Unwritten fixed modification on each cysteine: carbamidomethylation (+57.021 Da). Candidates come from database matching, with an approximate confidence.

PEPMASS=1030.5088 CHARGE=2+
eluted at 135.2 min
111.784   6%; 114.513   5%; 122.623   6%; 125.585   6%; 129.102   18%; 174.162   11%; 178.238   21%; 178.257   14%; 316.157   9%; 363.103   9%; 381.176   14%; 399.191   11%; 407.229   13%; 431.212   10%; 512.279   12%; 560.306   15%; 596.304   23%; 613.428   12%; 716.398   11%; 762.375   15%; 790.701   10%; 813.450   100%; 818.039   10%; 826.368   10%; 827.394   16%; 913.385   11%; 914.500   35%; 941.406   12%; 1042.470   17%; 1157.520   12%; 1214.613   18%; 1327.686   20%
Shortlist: {"VSACSDLLNWTPGVNLDAK": 0.90}
Mods: only the fixed ones | Formula: C89H142N24O30S | Precursor mass error: -0.7 ppm | From protein: Uridine 5'-monophosphate synthase (umps-1, G5EDZ2) | Protein positions: 422-440 | Protein's organism: Caenorhabditis elegans | Neutral mass: 2059.003 Da | Order not shown by the fragments: V1-L7, N9-W10, G13-V14, N15-K19
Fragment ions: y1-H2O = 129.102; y5 = 560.306; PGVNLD internal = 596.304; y7 = 716.398; y8 = 813.450; y9 = 914.500; y11 = 1214.613; y12 = 1327.686

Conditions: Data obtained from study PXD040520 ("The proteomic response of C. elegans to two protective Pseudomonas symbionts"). Organism of origin: Caenorhabditis elegans. The sample: material: whole body; genotype: wild type; treatment: Escherichia coli OP50 (control); time: 12 h post L4 (young adult); medium: peptone-free medium plates. Proteins were digested with trypsin. Instrument used: Orbitrap Fusion Lumos. Fragmentation used: HCD.